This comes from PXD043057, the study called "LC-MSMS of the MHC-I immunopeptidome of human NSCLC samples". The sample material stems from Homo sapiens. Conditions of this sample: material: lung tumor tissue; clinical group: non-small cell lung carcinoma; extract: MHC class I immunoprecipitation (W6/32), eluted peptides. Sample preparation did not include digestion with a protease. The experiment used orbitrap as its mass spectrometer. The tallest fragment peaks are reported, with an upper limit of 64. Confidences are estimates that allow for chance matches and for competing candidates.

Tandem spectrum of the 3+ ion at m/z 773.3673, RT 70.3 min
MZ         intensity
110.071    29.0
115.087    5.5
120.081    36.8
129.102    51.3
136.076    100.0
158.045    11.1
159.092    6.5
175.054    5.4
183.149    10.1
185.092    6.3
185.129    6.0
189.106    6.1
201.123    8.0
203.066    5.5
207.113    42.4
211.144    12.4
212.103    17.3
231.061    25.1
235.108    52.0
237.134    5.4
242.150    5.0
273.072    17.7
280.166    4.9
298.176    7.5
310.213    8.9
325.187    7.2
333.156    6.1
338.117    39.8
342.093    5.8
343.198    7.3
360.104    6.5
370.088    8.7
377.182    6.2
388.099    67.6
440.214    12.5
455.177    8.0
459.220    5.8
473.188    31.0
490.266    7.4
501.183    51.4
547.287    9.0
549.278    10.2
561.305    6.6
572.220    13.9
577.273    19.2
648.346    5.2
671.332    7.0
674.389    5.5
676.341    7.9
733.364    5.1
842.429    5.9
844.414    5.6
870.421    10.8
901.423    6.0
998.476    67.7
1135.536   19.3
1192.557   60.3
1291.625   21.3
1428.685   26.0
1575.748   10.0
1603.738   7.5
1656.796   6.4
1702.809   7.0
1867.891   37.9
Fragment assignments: 671.332 (y5), 901.423 (y7), 998.476 (y8), 1135.536 (y9), 1192.557 (y10), 1291.625 (y11), 1428.685 (y12), 1656.796 (y14), 1867.891 (y16), 235.108 (b2), 338.117 (b3), 207.113 (a2), 175.054 (int. AC), 183.149 (int. LP-28), 211.144 (int. LP), 212.103 (int. PN), 237.134 (int. HV), 325.187 (int. LPN), 440.214 (int. PNLD), 577.273 (int. PNLDH), 676.341 (int. PNLDHV), 110.071 (immonium H), 120.081 (immonium F), 136.076 (immonium Y)
Assignment: YACLPNLDHVGHPTERCFVF 99%
Modifications: none
Elemental formula: C105H152N28O28S2
Calculated monoisotopic mass: 2317.0772 Da
Share of listed intensity explained: 57%
Cleavages seen: 11 of 19
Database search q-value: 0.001
Species: Homo sapiens
Neutral mass: 2317.080 Da